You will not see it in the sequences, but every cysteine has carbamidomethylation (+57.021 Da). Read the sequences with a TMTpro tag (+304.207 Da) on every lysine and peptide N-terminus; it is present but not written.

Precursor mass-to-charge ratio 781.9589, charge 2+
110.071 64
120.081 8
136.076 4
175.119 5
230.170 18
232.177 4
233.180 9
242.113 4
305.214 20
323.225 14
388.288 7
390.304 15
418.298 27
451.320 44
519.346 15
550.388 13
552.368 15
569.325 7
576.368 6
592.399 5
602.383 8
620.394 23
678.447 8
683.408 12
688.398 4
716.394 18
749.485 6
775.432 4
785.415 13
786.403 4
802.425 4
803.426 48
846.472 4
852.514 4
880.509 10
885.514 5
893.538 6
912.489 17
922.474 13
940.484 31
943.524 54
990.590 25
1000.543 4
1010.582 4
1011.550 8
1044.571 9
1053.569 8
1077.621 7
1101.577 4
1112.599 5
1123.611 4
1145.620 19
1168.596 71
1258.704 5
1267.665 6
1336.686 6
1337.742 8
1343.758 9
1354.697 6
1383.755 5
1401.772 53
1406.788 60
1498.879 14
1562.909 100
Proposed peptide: ITTPYMTK (confidence 99%)
Modified residues: only the fixed ones
Chemical formula: C59[13C]14H121N11[15N]4O19S
Source protein: DNA-directed RNA polymerases I, II, and III subunit RPABC2 (Polr2f, O88828)
Position in protein: 52-59
Residues the ladder does not order: none
Peak identities:
451.320	y(1)
552.368	y(2)
683.408	y(3)
846.472	y(4)
943.524	y(5)
1044.571	y(6)
1145.620	y(7)
418.298	b(1)
519.346	b(2)
620.394	b(3)
880.509	b(5)
1011.550	b(6)
1112.599	b(7)
602.383	b(3)-H2O
390.304	a(1)
592.399	a(3)
852.514	a(5)
1562.909	precursor
136.076	Imm-Y
305.214	whole tag

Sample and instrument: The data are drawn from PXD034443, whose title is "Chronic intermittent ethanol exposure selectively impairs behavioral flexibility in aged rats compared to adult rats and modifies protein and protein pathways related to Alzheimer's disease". Organism: Rattus norvegicus. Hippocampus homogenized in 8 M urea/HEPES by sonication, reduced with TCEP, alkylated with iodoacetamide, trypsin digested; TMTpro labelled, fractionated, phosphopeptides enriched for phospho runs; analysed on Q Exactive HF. Sample conditions: material: hippocampus; time: young adult (8 weeks old at start); tmt mix: ethanol gavage and water gavage rats; fraction: 17. Cleaved with trypsin. The mass spectrometer used for acquisition was Q Exactive HF.